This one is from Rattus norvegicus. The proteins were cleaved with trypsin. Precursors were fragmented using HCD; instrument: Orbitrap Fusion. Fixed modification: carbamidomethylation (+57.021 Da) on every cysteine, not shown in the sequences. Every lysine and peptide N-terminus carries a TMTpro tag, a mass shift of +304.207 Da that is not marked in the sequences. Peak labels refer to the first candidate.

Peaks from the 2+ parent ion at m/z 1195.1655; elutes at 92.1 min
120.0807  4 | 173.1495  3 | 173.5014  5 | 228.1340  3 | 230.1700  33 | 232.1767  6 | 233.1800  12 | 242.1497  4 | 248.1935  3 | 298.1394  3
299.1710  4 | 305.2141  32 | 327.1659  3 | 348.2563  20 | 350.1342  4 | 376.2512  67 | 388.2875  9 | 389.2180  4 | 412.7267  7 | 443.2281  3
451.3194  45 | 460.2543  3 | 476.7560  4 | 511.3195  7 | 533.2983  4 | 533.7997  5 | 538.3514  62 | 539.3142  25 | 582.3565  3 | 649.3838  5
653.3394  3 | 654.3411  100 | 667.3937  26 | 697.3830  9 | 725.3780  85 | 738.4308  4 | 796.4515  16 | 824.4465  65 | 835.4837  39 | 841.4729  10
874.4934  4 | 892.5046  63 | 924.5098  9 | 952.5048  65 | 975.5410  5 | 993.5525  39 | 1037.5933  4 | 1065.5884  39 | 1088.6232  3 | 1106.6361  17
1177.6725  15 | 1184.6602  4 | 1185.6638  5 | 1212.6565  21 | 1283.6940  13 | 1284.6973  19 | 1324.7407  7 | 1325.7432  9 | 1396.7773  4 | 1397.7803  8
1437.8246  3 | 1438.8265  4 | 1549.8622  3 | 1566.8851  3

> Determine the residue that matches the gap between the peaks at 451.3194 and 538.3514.
Gap of 87.0320 observed, consistent with residue mass 87.0320 for serine (S).

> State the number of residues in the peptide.
17 residues.

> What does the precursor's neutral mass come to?
Multiplying (m/z − 1.00728) by 2 gives a neutral mass of 2388.316 Da.

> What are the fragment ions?
451.3194: y1 +K, 538.3514: y2 +S, 667.3937: y3 +E, 738.4308: y4 +A, 835.4837: y5 +P, 892.5046: y6 +G, 993.5525: y7 +T, 1106.6361: y8 +L, 1177.6725: y9 +A, 1324.7407: y10 +F, 1437.8246: y11 +L, 376.2512: b1 +A, 539.3142: b2 +Y, 654.3411: b3 +D, 725.3780: b4 +A, 824.4465: b5 +V, 952.5048: b6 +Q, 1065.5884: b7 +L, 1212.6565: b8 +F, 1283.6940: b9 +A, 1396.7773: b10 +L, 649.3838: y3-H2O, 874.4934: y6-H2O, 975.5410: y7-H2O, 1088.6232: y8-H2O, 348.2563: a1, 511.3195: a2, 697.3830: a4, 796.4515: a5, 924.5098: a6, 1037.5933: a7, 1184.6602: a8, 228.1340: internal VQ, 242.1497: internal QL, 298.1394: internal PAE, 299.1710: internal AVQ, 327.1659: internal TGPA, 350.1342: internal YDA, 389.2180: internal QLF, 460.2543: internal QLFA, 120.0807: immonium F, 305.2141: intact tag, 1185.6638: a8+i, 1284.6973: b9+i, 1325.7432: y10+i, 1438.8265: y11+i

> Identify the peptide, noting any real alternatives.
AYDAVQLFALTGPAESK
Match probability: 0.99

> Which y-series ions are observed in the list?
y1, y2, y3, y4, y5, y6, y7, y8, y9, y10 and y11.

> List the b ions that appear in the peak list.
b1, b2, b3, b4, b5, b6, b7, b8, b9 and b10.

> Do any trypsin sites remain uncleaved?
Missed cleavages: none.

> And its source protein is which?
Guanine nucleotide-binding protein G(z) subunit alpha (Gnaz, P19627), residues 101 to 117.